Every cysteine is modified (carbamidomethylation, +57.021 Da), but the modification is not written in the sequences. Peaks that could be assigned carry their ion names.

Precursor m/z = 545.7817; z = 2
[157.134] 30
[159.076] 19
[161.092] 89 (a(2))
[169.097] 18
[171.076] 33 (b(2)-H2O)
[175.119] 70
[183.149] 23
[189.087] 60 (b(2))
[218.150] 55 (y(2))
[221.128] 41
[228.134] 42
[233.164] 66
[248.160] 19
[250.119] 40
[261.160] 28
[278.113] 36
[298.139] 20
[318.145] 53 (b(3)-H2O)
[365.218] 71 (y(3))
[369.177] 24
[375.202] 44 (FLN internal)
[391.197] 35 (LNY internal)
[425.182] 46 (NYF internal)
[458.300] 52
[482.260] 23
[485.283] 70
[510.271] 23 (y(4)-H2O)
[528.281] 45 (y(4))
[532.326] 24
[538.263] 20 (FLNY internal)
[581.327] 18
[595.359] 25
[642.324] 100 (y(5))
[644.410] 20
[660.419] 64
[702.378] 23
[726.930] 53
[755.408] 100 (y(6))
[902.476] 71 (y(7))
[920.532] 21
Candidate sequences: {"STFLNYFAK": "very high"}
Elemental formula: C53H75N11O14
Intensity explained: 49%
Backbone bonds with an ion: 6 of 8
Organism: Ruegeria pomeroyi
Stretches of unproven order: S1-T2, A8-K9

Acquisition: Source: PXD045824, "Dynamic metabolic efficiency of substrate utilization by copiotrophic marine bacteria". Species in the dataset: Alteromonas macleodii and Ruegeria pomeroyi DSS-3. Sample conditions: strain: DSS-3; material: cells; medium: glucose + acetate. Digested with trypsin. Mass spectrometer: Orbitrap Fusion.